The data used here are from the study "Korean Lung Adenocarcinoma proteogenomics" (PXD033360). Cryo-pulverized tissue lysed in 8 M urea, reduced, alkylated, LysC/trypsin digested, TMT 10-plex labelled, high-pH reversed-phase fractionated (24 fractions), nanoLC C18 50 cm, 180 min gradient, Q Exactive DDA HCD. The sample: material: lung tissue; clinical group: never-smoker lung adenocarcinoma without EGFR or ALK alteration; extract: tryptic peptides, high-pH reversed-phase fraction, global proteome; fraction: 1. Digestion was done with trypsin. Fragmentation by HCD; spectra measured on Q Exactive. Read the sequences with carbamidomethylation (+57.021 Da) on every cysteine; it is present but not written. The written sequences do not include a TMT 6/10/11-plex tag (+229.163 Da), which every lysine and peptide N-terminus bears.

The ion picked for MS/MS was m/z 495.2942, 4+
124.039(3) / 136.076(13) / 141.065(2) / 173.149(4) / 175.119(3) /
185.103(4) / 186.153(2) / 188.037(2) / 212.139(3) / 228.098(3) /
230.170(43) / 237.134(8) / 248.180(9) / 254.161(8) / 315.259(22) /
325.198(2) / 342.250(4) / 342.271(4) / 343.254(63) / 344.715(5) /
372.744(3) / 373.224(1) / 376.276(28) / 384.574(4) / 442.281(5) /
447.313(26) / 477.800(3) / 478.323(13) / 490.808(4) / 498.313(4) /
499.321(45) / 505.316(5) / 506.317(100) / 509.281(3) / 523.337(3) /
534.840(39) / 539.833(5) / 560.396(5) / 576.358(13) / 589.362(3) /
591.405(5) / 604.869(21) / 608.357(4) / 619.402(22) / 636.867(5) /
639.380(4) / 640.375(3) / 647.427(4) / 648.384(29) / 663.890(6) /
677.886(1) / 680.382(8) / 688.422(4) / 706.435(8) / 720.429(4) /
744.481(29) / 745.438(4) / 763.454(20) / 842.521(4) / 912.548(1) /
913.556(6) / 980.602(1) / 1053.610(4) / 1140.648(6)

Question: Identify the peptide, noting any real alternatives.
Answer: IYISGM(+15.99)APRPSLAK [very strong, 99%]

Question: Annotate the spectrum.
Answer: {"136.076": "immonium Y", "230.170": "whole tag", "254.161": "internal PR", "315.259": "a1", "325.198": "internal APR", "343.254": "b1", "372.744": "y5²⁺", "376.276": "y1", "442.281": "y6-NH3²⁺", "447.313": "y2", "478.323": "a2", "490.808": "y7-NH3²⁺", "499.321": "y7²⁺", "506.317": "b2", "534.840": "y8²⁺", "560.396": "y3", "576.358": "y9-CH4SO²⁺", "591.405": "a3", "604.869": "y10-CH4SO²⁺", "608.357": "y9²⁺", "619.402": "b3", "636.867": "y10²⁺", "647.427": "y4", "648.384": "y11-CH4SO²⁺", "680.382": "y11²⁺", "688.422": "b4-H2O", "706.435": "b4", "744.481": "y5", "745.438": "b5-H2O", "763.454": "b5", "980.602": "y7-NH3"}

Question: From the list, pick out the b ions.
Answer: b1, b2, b3, b4 and b5.